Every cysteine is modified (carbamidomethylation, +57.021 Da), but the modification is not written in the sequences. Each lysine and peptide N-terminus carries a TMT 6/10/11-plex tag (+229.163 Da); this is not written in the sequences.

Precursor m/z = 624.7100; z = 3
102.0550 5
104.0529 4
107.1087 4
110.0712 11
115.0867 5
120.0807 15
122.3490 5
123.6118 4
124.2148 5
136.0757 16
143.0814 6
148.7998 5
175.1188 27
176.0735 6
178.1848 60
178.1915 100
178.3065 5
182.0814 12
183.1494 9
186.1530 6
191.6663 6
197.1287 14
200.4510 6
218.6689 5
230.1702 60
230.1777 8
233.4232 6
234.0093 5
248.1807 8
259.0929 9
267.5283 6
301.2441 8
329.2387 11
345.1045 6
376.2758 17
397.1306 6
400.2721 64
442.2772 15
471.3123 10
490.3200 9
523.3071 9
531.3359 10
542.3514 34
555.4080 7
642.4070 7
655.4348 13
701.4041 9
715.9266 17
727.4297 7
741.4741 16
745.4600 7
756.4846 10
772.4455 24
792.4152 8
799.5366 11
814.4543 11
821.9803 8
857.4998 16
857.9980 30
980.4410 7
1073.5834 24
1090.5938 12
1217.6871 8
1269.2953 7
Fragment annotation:
imm(M): 104.0529
y1+: 175.1188
intact tag: 230.1702
a1+: 301.2441
b1+: 329.2387
b2+: 400.2721
y4+: 442.2772
b3+: 471.3123
y7++: 523.3071
b4+: 542.3514
b5+: 655.4348
y11++: 701.4041
b10++: 715.9266
b6+: 756.4846
y13++: 772.4455
y5+: 799.5366
b9+: 1073.5834
y9+: 1217.6871
Peptide: VAAALTAMDKPLGR
ID confidence: confident, 99%
Also possible: -
Error: +0.7 ppm
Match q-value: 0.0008
Neutral mass: 1871.108 Da

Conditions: In terms of species, the sample is from Homo sapiens. Proteolysis was carried out with trypsin. The peptide ions were fragmented by HCD; the mass spectrometer was Q Exactive.